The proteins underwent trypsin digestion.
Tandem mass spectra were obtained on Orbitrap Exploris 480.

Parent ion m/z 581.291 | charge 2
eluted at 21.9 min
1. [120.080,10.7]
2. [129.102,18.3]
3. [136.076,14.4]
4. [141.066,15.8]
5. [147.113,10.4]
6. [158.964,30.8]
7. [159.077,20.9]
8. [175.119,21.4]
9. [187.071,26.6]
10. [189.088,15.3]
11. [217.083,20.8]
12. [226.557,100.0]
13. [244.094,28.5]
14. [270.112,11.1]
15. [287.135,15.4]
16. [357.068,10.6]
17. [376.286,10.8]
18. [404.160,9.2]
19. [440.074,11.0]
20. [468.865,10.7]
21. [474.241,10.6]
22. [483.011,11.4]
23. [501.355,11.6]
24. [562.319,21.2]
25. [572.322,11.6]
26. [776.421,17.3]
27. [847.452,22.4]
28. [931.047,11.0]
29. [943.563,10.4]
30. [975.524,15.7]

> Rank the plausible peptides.
GEGAADVSLSQK
ID confidence: firm, 99%
Alternative assignments: nothing close

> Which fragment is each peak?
[(147.113, "y1"), (562.319, "y5"), (776.421, "y7"), (847.452, "y8"), (187.071, "b2"), (244.094, "b3"), (129.102, "y1-H2O"), (159.077, "a2")]